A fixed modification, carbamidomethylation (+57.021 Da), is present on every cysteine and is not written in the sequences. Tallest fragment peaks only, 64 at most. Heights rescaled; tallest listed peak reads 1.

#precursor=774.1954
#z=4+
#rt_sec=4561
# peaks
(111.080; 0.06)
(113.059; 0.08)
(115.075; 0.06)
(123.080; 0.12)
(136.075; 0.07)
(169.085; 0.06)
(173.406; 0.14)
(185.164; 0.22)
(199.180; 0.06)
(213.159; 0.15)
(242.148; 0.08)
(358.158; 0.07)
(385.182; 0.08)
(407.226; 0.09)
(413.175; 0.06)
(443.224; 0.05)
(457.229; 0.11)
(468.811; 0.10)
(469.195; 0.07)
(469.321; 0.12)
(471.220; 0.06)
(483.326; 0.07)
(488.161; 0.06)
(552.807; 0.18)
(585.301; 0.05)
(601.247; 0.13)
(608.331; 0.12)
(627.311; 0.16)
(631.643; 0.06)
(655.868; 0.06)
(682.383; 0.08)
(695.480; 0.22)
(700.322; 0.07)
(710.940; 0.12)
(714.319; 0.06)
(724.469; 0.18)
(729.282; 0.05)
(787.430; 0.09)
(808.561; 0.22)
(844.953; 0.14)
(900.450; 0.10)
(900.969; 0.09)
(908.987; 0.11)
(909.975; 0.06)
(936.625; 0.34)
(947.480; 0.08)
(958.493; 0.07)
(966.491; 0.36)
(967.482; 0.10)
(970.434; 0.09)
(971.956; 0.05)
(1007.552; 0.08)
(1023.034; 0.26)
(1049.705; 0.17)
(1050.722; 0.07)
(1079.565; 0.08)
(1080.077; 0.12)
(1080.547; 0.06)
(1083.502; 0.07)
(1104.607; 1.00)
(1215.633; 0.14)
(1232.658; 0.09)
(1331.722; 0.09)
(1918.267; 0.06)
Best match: VILKQILQILDQDELVQPPLDKFPYK (0.99)
PTMs: none
Chemical formula: C146H237N33O40
Mass error: -0.0 ppm
Share of listed intensity explained: 63%
Bonds covered: 15 of 25
Protein: SWI/SNF global transcription activator complex subunit SWP82 (SWP82, P43554)
Position in protein: 41-66
Assigned peaks:
| m/z | ion |
|---|---|
| 1104.61 | y9 |
| 966.49 | y16++ |
| 936.63 | b8 |
| 1023.03 | y17++ |
| 808.56 | b7 |
| 695.48 | b6 |
| 185.16 | a2 |
| 552.81 | y9++ |
| 1049.71 | b9 |
| 213.16 | b2 |
| 1215.63 | y10-NH3 |
| 844.95 | y14++ |
| 608.33 | y10-NH3++ |
| 457.23 | internal-DELV |
| 908.99 | y15++ |
| 468.81 | b8++ |
| 900.45 | y15-NH3++ |
| 1232.66 | y10 |
| 1331.72 | y11 |
| 407.23 | y3 |
| 787.43 | y13++ |
| 682.38 | y5 |
| 242.15 | internal-QI |
| 1007.55 | y8 |
| 1079.57 | y18++ |
| 483.33 | internal-ILKQ |
| 358.16 | internal-DEL |
| 136.08 | imm Y |
| 488.16 | internal-DQDE |

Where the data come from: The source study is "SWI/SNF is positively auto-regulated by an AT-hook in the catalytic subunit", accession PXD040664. Derived from Saccharomyces cerevisiae. Experimental condition: material: purified SWI/SNF complex bound to nucleosomes; treatment: BS3 crosslinking; dose: 115 uM BS3; time: 2 h crosslinking. Proteins were proteolysed with trypsin. Peptides were fragmented with HCD and the spectra were recorded on LTQ Orbitrap Elite.